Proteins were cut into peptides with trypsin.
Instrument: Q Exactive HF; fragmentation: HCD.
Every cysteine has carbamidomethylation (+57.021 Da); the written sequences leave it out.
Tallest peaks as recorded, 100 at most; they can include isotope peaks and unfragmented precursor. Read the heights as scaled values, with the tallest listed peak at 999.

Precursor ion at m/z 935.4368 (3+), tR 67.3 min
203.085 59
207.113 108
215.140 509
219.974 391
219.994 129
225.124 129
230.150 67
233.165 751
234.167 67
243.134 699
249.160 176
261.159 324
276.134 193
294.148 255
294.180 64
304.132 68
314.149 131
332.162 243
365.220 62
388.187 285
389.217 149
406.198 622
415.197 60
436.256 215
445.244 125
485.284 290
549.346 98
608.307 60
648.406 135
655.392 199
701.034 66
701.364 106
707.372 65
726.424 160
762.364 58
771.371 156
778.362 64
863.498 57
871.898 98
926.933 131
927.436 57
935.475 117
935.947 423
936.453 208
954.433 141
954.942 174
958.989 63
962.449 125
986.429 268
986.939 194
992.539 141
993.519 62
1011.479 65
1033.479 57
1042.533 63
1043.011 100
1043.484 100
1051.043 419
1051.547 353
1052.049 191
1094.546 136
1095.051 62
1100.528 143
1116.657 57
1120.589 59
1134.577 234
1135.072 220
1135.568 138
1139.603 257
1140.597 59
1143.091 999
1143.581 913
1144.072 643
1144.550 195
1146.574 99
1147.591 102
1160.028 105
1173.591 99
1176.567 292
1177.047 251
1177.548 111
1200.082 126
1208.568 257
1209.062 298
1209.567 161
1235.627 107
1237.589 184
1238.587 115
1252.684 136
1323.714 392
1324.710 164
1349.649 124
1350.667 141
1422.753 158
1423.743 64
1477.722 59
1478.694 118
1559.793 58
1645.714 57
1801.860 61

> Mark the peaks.
294.148: y2; 608.307: y5; 771.371: y6; 1100.528: y9; 1350.667: y11; 986.429: y17++; 1160.028: y20++; 261.159: b2; 389.217: b3; 1237.589: b11; 230.150: y2-CH4SO; 707.372: y6-CH4SO; 1173.591: y10-CH4SO; 954.433: y17-CH4SO++; 233.165: a2; 234.167: a2 M+1; 954.942: y17-CH4SO++ M+1; 986.939: y17++ M+1; 1238.587: b11 M+1

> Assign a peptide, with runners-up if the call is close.
LFQPSFLGMESCGIHETVYNSIM[Oxidation]K (confidence 99%)

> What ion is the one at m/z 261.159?
You are looking at b2 at m/z 261.159, which corresponds to the first 2 residues (LF), charge 1+.